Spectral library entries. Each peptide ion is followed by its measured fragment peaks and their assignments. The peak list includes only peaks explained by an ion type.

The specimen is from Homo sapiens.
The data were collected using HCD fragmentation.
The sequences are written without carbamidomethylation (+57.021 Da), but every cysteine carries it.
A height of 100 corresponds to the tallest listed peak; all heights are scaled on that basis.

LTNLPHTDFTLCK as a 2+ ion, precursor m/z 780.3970
110.072/4 (Imm-H)
129.102/9 (y1-H2O)
130.087/5 (y1-NH3)
133.043/6 (Imm-C(cam))
147.113/11 (y1)
187.144/6 (a2)
197.128/6 (b2-H2O)
200.139/11 (internal-NL-CO)
215.139/9 (b2)
216.098/7 (internal-TN)
228.135/4 (internal-NL)
235.119/9 (internal-PH)
289.133/5 (y2-H2O)
290.117/3 (y2-NH3)
307.143/29 (y2)
311.171/40 (b3-H2O)
329.182/50 (b3)
414.271/14 (a4)
420.229/7 (y3)
442.269/9 (b4)
451.192/4 (internal-PHTD)
502.233/2 (y8-H2O++)
511.245/9 (y8++)
521.276/5 (y4)
550.766/7 (y9-H2O++)
559.769/32 (y9++)
598.263/5 (internal-PHTDF)
616.311/5 (y10++)
668.346/9 (y5)
673.332/6 (y11++)
699.307/5 (internal-PHTDFT)
723.859/5 (y12++)
771.390/12 (precursor-H2O++)
783.367/7 (y6)
884.421/16 (y7)
892.461/3 (b8)
1021.479/13 (y8)
1039.521/4 (b9)
1100.510/8 (y9-H2O)
1118.530/100 (y9)
1122.567/6 (b10-H2O)
1140.570/7 (b10)
1231.612/4 (y10)
1235.651/2 (b11-H2O)
1253.653/6 (b11)
1345.662/2 (y11)
Assignment confidence: 0.99